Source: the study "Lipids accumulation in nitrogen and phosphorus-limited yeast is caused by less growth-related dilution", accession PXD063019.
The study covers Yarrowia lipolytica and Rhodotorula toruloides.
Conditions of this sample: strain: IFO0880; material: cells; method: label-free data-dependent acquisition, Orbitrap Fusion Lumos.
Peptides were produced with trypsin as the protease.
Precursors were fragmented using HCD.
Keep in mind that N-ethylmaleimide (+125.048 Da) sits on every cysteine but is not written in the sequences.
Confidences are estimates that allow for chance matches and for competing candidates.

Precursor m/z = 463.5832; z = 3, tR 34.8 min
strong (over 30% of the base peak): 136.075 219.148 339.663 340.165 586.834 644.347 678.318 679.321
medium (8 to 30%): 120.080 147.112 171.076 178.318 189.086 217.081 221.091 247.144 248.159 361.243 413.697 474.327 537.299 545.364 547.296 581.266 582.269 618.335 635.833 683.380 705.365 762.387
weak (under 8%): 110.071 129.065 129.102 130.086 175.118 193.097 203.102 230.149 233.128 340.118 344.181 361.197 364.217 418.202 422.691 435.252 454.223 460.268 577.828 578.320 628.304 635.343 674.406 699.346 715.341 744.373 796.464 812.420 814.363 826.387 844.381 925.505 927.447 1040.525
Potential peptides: {"TDVRENEALLTK": "99%"}
Formula: C58H101N17O22
Precursor error: -2.1 ppm
Matched intensity: 29%
Bonds covered: 9 of 11
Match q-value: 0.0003
Observed mass: 1387.728 Da
Peak identities: [(586.834, "y10++"), (644.347, "y11++"), (248.159, "y2"), (361.243, "y3"), (474.327, "y4"), (217.081, "b2"), (545.364, "y5"), (537.299, "y9++"), (635.833, "y11-NH3++"), (189.086, "a2"), (147.112, "y1"), (129.102, "y1-H2O"), (635.343, "y11-H2O++"), (715.341, "b6"), (230.149, "y2-H2O"), (130.086, "y1-NH3"), (844.381, "b7"), (578.320, "y10-NH3++"), (577.828, "y10-H2O++"), (422.691, "b7++"), (674.406, "y6")]
Likely interfering peptide: YGSASVWR, charge 2, m/z 463.23; its peaks: y1 175.118, b2 221.091, y2 361.197, y3 460.268, y4 547.296, y5 618.335, y6 705.365, y7 762.387